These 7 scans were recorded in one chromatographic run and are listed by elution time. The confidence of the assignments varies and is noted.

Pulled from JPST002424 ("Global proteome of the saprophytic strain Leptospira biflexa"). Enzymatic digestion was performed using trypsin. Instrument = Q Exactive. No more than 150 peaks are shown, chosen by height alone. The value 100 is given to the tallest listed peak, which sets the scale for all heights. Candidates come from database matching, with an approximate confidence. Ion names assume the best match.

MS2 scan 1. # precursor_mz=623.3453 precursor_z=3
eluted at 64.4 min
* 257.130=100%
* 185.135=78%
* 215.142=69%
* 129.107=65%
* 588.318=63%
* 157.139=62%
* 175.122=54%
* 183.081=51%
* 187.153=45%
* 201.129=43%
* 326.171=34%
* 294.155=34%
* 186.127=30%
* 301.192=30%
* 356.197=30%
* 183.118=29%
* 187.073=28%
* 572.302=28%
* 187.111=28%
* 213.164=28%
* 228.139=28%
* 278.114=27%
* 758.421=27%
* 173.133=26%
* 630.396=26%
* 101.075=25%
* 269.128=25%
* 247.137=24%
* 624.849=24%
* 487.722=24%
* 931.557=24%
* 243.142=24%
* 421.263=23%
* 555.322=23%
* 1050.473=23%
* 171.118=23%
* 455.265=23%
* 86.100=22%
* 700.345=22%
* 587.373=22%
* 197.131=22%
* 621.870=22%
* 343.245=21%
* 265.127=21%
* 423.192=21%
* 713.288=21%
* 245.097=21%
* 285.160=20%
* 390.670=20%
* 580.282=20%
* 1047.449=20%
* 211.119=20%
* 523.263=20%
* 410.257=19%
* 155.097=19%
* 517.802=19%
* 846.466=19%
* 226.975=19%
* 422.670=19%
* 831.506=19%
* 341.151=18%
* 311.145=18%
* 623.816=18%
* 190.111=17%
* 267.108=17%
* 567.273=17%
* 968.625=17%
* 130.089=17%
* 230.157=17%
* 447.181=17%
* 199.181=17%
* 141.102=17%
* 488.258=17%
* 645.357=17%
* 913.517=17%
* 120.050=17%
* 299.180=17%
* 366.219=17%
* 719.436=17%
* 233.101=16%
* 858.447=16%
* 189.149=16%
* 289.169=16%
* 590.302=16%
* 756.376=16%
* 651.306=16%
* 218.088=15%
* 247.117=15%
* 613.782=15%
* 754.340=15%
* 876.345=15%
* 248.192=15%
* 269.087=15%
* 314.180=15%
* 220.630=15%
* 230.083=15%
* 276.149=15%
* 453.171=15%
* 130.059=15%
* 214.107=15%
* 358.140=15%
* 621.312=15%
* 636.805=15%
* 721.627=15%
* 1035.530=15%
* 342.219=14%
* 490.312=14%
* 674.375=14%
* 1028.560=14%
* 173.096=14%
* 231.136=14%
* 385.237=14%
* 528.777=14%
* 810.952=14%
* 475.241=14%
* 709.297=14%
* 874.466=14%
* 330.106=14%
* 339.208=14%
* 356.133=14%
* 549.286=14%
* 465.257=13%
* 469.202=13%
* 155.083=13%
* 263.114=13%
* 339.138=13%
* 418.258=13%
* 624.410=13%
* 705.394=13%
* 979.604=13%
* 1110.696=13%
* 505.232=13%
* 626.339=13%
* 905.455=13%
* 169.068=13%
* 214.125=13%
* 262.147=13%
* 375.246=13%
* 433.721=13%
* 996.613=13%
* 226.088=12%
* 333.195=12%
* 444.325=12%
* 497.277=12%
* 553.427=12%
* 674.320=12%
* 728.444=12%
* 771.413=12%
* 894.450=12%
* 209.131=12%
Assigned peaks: y2 +M[Oxidation]K at 294.155, y3 +E at 423.192, y5 +EV at 651.306, y8 +AAT at 894.450, y10 +VG at 1050.473, y13^2 +VIH at 700.345, b2 +LA at 185.135, b4 +GG at 299.180, y1-17 at 130.089, y4-17 at 505.232, a1 at 86.100, a2 at 157.139
Potential peptides:
1) LAGGVAVIHVGAATEVEM[Oxidation]K, probability 65%
Precursor neutral mass: 1867.014 Da

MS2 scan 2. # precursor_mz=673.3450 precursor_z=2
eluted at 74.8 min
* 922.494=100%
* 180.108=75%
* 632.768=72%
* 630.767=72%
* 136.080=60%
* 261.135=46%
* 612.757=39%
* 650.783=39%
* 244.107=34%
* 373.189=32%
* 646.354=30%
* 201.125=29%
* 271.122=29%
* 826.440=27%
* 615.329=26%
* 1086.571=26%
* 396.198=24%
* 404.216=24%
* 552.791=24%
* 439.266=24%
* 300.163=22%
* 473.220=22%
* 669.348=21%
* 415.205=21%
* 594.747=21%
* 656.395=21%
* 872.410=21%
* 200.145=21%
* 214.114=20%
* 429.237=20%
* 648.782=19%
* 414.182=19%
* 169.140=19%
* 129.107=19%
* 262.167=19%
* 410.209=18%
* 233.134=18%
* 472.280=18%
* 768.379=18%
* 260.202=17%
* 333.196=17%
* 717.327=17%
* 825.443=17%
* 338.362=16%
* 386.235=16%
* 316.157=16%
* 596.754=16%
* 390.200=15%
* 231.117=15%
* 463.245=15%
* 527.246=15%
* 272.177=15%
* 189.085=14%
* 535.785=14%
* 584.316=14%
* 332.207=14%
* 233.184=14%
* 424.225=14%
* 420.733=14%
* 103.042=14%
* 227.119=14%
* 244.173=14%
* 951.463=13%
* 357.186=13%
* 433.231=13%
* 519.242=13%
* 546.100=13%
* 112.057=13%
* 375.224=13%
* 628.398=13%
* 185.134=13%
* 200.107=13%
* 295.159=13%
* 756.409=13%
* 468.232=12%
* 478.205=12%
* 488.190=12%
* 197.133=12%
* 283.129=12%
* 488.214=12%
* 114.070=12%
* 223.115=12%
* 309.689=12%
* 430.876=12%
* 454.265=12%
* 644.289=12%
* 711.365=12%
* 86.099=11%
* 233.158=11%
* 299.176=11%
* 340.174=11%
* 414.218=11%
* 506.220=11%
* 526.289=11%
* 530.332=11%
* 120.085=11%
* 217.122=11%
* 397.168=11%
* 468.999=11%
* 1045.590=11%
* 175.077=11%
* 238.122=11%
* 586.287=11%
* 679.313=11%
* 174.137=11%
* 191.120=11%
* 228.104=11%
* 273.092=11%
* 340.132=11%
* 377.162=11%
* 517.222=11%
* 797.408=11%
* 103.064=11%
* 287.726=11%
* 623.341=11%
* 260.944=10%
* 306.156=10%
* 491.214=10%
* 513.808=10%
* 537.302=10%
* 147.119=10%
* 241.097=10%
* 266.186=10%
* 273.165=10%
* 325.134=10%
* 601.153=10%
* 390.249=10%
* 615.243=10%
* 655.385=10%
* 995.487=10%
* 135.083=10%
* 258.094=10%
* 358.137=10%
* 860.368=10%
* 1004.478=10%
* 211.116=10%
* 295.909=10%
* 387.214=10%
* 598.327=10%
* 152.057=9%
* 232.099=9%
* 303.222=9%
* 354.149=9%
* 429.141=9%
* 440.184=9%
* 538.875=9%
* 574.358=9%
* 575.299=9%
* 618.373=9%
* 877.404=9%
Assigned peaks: y7 at 825.443, y8 +P at 922.494, b2 +LM[Oxidation] at 261.135, y3-17 at 404.216, y6-17 at 711.365, a2 at 233.134, a3 at 396.198, Imm-L/I at 86.099
Potential peptides:
1) LM[Oxidation]YPPYSGFVR, probability 70%
Precursor neutral mass: 1344.675 Da

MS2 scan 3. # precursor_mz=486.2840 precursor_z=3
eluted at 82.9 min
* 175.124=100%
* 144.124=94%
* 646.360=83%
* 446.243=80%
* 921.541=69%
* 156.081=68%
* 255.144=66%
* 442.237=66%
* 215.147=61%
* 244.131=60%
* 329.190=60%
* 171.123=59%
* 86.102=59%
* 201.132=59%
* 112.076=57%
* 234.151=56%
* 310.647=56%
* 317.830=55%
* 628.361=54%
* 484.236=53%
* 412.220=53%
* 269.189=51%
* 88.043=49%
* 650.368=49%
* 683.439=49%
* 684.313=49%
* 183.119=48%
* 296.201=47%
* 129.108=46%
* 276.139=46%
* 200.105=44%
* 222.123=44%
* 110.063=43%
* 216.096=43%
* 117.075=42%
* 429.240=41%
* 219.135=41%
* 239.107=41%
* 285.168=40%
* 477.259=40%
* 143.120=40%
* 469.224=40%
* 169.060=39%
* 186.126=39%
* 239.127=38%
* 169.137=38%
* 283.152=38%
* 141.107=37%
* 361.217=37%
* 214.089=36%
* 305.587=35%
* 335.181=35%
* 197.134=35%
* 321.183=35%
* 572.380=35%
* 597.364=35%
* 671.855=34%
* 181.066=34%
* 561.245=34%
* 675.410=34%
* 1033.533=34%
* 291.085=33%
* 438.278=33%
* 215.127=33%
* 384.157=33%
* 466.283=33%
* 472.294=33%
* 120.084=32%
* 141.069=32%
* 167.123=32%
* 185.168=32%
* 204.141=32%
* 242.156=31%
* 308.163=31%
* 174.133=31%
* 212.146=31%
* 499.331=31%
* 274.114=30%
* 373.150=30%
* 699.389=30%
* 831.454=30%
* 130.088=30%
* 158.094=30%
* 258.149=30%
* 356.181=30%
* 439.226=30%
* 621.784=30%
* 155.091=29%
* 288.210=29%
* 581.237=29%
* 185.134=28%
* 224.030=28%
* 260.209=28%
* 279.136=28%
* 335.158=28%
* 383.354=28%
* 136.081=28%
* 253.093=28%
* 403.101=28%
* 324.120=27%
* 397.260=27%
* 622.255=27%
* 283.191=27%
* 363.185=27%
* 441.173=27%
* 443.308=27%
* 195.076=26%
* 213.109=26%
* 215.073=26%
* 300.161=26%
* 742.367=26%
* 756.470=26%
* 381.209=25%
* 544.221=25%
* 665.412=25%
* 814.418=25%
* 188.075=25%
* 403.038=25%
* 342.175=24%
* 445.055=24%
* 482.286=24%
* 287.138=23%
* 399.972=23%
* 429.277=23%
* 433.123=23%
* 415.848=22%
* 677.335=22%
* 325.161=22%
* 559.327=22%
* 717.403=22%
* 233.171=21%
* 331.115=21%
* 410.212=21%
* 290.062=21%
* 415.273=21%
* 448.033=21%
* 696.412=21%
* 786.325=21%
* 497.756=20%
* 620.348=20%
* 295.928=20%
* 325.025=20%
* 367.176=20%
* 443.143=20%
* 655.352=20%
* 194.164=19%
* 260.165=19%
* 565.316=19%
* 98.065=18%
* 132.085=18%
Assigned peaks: y1 +R at 175.124, y4 +EAA at 446.243, y5 +I at 559.327, y6 +S at 646.360, y7 +A at 717.403, y8 +N at 831.454, b2 +TN at 216.096, b3 +L at 329.190, y1-17 at 158.094, y3-17 at 300.161, y6-18 at 628.361, y7-18 at 699.389, y8-17 at 814.418
Potential peptides:
1) TNLLALNASIEAAR, probability 80%
Precursor neutral mass: 1455.830 Da

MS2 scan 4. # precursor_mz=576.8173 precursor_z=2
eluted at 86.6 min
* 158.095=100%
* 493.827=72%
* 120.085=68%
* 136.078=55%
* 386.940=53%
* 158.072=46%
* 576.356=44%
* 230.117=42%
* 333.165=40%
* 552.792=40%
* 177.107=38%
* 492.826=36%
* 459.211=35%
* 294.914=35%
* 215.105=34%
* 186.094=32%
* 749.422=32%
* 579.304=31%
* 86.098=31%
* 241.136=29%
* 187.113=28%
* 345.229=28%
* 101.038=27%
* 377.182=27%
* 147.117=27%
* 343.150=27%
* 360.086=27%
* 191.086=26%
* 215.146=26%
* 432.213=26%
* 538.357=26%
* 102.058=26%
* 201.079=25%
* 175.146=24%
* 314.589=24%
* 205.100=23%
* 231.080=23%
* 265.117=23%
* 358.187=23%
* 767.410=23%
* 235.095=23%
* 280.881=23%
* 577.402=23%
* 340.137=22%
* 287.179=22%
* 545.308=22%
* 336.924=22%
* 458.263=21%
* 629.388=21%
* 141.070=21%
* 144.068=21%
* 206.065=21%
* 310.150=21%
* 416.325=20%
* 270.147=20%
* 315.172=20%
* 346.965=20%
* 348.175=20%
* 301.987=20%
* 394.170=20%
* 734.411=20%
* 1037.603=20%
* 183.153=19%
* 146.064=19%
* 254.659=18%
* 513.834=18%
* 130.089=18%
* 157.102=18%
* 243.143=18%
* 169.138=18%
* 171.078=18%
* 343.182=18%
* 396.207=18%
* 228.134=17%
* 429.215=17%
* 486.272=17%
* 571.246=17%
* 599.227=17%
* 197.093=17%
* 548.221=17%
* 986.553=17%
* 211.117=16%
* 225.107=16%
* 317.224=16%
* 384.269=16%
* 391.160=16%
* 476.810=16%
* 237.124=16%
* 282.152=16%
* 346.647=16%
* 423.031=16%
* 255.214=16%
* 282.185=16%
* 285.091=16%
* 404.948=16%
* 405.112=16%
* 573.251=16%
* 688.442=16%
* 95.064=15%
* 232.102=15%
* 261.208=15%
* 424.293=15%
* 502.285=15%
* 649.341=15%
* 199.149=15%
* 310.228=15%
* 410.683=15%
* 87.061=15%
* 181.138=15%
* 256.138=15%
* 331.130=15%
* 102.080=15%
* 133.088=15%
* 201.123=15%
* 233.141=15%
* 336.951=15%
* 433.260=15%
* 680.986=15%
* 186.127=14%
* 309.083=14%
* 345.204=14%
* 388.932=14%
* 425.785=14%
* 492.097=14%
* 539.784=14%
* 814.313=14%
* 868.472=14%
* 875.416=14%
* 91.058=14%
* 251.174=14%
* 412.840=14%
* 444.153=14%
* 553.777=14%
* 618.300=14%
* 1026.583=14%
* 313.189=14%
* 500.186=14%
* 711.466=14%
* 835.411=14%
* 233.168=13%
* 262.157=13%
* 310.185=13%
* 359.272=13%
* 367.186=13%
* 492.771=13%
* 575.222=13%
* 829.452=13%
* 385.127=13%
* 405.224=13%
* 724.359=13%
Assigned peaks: y1 +K at 147.117, y3 +IG at 317.224, y5 +DF at 579.304, y7 +IG at 749.422, b2 +AN at 186.094, b3 +F at 333.165, y1-17 at 130.089, y2-18 at 186.127, y2-17 at 187.113, y6-17^2 at 310.150, a2 at 158.095, Imm-L/I at 86.098, Imm-F at 120.085
Potential peptides:
1) ANFAIGDFIGK, probability 65%
Precursor neutral mass: 1151.620 Da

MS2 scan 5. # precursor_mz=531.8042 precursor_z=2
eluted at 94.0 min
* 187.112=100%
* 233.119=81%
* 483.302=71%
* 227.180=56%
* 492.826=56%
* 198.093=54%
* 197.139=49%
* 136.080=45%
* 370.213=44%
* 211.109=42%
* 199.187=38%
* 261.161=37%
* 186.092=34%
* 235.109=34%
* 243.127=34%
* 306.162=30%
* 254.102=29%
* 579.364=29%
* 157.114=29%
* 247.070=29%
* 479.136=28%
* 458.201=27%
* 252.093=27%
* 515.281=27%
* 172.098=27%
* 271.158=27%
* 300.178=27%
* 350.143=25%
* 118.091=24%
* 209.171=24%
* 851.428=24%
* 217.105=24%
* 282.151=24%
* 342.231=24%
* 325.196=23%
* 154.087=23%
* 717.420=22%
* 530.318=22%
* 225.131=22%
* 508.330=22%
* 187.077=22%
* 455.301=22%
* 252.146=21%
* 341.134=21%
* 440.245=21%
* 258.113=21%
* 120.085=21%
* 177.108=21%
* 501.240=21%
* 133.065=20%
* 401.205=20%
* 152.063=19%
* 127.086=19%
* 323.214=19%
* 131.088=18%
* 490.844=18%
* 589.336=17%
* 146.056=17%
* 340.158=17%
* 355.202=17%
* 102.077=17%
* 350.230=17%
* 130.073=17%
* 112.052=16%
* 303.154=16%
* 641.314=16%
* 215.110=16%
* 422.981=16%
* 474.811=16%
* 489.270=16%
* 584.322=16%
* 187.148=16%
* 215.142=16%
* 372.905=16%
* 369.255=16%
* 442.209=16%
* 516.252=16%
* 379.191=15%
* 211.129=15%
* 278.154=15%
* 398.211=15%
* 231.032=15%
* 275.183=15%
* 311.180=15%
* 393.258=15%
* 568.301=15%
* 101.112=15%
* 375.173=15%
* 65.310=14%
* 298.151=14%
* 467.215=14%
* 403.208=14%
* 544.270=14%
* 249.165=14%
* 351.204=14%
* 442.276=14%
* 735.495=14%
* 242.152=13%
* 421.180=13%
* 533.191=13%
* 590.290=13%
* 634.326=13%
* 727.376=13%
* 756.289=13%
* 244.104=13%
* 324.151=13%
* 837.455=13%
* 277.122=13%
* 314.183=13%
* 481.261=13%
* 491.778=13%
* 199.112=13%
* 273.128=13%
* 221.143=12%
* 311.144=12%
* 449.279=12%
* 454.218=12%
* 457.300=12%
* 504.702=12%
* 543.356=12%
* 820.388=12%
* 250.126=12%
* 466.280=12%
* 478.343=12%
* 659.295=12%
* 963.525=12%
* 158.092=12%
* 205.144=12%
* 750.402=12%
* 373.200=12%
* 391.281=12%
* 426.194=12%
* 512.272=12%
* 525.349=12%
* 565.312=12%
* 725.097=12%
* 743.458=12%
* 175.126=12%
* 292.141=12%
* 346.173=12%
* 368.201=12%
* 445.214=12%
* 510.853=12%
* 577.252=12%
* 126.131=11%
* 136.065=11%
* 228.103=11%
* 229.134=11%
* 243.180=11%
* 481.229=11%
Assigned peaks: y1 +V at 118.091, y2 +D at 233.119, y4 +YA at 467.215, b2 +LL at 227.180, b5 +NAA at 483.302, y2-18 at 215.110, b2-18 at 209.171, b3-18 at 323.214, b5-17 at 466.280, b6-17 at 579.364, a2 at 199.187, a5 at 455.301, Imm-Y at 136.080
Potential peptides:
1) LLNAAIYADV, probability 85%
PTMs: none | Elemental formula: C49H79N11O15 | Mass error: +17.1 ppm | Cleavages seen: 5 of 9 | Precursor neutral mass: 1061.594 Da

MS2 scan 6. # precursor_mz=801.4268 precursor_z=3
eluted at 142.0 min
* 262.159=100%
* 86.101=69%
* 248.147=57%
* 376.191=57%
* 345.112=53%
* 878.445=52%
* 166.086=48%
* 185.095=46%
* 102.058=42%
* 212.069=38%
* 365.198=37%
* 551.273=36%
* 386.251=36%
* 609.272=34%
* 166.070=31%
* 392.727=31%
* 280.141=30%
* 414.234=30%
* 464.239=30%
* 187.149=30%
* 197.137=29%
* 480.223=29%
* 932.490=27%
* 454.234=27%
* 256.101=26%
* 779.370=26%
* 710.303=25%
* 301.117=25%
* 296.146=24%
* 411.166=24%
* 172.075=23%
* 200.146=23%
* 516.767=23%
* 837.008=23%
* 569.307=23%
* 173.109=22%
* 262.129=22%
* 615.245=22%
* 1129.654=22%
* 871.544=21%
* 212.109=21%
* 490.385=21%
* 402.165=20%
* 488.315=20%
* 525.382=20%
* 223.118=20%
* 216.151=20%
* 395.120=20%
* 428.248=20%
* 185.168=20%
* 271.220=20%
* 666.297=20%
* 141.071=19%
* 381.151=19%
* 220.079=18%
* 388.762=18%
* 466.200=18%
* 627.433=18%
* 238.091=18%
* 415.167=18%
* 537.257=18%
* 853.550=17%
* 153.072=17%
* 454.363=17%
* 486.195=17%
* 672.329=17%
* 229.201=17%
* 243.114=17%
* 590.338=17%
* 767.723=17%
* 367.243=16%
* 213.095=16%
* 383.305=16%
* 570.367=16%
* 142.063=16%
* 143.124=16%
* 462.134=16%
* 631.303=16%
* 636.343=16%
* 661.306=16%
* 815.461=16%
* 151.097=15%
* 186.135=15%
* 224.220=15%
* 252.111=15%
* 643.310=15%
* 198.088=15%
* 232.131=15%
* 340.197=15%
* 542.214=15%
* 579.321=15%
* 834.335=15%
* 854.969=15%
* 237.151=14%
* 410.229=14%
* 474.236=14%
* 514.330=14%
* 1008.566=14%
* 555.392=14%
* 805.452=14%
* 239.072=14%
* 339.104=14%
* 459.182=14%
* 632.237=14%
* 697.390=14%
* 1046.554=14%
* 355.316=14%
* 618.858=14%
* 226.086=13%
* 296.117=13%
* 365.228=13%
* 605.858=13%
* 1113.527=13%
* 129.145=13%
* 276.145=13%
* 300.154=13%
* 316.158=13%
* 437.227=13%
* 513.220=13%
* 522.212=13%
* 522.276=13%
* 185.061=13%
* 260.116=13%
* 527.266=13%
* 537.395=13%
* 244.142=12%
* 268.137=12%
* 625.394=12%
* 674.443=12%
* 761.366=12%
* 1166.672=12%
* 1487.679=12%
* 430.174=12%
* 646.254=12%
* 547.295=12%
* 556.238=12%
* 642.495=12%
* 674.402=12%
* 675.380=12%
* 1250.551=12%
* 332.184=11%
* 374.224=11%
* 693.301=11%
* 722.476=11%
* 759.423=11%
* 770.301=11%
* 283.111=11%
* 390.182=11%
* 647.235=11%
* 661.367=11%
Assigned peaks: nothing assigned
Potential peptides: not identified
Precursor neutral mass: 2401.259 Da

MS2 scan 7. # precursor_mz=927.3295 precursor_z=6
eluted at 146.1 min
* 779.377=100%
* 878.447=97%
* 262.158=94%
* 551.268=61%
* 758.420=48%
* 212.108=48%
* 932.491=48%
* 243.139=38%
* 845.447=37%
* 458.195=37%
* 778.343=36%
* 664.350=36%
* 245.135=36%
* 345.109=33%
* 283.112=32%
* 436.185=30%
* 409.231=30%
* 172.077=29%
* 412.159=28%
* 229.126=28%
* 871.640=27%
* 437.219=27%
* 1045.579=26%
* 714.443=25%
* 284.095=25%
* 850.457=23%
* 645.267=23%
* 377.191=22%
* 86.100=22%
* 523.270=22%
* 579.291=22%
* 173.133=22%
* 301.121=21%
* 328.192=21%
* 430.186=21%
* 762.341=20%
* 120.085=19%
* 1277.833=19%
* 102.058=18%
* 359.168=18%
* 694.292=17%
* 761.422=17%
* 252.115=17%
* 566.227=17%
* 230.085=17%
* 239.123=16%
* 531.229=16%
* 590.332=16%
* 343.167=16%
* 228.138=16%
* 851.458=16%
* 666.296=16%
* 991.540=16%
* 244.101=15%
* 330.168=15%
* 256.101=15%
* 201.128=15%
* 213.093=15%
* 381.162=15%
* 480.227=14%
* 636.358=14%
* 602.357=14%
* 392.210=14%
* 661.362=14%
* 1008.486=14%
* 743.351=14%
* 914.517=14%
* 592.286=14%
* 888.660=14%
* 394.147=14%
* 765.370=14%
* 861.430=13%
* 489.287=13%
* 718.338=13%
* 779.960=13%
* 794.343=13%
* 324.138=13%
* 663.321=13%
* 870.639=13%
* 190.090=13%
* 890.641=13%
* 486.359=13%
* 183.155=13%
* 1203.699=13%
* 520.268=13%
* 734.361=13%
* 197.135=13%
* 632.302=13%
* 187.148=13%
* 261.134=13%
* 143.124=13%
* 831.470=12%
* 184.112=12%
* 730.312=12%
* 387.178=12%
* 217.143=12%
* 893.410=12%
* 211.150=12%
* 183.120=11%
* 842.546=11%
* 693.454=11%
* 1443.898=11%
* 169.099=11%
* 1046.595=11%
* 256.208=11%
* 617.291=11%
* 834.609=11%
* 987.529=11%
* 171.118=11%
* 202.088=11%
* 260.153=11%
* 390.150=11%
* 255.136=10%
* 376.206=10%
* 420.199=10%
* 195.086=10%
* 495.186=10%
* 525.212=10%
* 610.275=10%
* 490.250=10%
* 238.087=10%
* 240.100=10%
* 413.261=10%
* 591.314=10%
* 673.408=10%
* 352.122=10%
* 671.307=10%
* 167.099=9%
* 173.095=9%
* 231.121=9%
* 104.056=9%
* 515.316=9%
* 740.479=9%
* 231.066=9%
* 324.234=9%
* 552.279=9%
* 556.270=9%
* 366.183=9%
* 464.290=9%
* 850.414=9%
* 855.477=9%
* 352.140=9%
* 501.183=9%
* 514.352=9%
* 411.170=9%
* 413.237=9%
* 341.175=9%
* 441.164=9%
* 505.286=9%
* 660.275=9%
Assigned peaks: nothing assigned
Potential peptides: not identified
Precursor neutral mass: 5557.933 Da